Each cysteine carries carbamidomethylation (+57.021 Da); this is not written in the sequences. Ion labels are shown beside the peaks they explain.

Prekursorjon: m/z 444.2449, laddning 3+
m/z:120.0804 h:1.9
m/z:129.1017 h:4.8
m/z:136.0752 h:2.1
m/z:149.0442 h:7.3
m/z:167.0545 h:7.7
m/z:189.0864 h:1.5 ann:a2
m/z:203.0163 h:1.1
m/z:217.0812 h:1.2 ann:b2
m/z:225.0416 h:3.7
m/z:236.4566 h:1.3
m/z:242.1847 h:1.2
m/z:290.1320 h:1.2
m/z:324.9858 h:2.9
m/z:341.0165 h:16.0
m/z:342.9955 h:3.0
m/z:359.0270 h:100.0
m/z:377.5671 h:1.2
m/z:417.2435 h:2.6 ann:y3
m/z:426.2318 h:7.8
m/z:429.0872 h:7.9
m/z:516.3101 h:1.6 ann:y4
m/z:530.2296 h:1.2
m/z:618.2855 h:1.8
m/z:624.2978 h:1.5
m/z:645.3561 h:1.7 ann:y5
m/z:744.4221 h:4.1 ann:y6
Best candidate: TDEIKVEVLER 90%
Elemental formula: C57H99N15O21 | Calculated monoisotopic mass: 1329.7140 Da | Precursor mass error: -0.8 ppm | Matched intensity: 7% | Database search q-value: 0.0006 | From protein: Polyribonucleotide nucleotidyltransferase (pnp, A0QVQ5) | Protein's organism: Mycolicibacterium smegmatis | Order taken from the database: T1-D2, E3-K5, L9-R11

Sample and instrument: Source organism: Mycolicibacterium smegmatis. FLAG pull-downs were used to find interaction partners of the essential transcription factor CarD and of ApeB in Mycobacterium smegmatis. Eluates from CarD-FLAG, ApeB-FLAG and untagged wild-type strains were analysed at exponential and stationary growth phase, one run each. The sample: material: cells; genotype: CarD-FLAG; treatment: anhydrotetracycline induction; dose: 1 ng/mL anhydrotetracycline; time: exponential phase (6 h); medium: Middlebrook 7H9 with 0.2% glycerol and 0.05% Tween 80; extract: anti-FLAG immunoprecipitation eluate. Proteolysis was carried out with trypsin. Instrument and fragmentation method: Orbitrap Fusion Lumos, HCD.